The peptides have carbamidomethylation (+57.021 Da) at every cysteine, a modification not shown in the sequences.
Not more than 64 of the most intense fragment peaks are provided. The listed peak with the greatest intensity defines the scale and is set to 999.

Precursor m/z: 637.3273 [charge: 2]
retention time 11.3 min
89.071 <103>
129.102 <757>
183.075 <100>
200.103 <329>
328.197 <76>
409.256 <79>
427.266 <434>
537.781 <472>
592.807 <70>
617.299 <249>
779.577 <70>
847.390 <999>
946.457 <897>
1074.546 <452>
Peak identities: 183.075 b2-NH3 | 200.103 b2 | 328.197 b3 | 409.256 b4-H2O | 427.266 b4 | 537.781 y9 2+ | 592.807 y10-H2O 2+ | 617.299 y5 | 847.390 y7 | 946.457 y8 | 1074.546 y9
Best candidate: AQKVTEGQQER
ID confidence: fairly high, 90%
Calculated mass: 1272.6422 Da; Precursor error: -1.7 ppm; Share of listed intensity explained: 82%; Backbone bonds with an ion: 4 of 10; Taxon: Homo sapiens; Measured neutral mass: 1272.640 Da

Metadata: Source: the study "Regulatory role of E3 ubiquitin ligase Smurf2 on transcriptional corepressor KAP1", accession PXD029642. Organism(s): Homo sapiens. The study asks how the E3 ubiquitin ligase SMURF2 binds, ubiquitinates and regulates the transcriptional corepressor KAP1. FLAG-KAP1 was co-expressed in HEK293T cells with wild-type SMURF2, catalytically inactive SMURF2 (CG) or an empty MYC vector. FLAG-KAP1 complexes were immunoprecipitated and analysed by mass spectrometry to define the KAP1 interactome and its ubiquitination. Sample details: strain: HEK293T; material: cells; genotype: FLAG-KAP1 overexpression. The proteins were cleaved with trypsin. Spectra from Q Exactive, fragmentation method HCD.